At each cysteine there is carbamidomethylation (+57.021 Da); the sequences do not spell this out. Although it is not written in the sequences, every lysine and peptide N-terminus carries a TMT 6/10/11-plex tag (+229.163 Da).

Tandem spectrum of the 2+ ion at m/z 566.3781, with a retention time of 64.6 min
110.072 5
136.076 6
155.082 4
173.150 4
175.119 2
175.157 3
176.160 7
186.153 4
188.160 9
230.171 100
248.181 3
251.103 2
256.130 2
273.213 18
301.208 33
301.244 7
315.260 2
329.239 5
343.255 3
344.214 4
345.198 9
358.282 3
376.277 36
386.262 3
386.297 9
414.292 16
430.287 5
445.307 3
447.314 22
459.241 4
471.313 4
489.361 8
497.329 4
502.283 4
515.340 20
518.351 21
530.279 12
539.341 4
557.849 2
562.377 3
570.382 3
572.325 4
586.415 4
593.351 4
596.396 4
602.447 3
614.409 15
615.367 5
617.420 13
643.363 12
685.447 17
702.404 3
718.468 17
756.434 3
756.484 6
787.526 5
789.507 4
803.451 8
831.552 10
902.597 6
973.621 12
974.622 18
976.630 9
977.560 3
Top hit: AITVAAK (confidence 0.99)
Chemical formula: C46[13C]8H96N10[15N]2O13
Theoretical neutral mass: 1130.7429 Da
Precursor mass error: -1.1 ppm
Backbone bonds with an ion: 6 of 6
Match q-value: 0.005
Species: Saccharomyces cerevisiae
Observed mass: 1130.742 Da
Annotated peaks:
ion	m/z
whole tag	230.171
a(1)	273.213
b(1)	301.208
y(1)	376.277
a(2)	386.297
b(2)	414.292
y(2)-NH3	430.287
y(2)	447.314
b(3)-H2O	497.329
b(3)	515.340
y(3)	518.351
a(4)	586.415
b(4)-H2O	596.396
b(4)	614.409
y(4)	617.420
b(5)	685.447
y(5)	718.468
b(6)	756.484
y(6)	831.552

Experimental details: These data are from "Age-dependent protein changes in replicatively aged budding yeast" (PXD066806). Sample organism: Saccharomyces cerevisiae. Sample details: strain: BY4743 (diploid); material: isolated nuclei. Peptides were generated by digestion with trypsin. The instrument in this experiment was Q Exactive.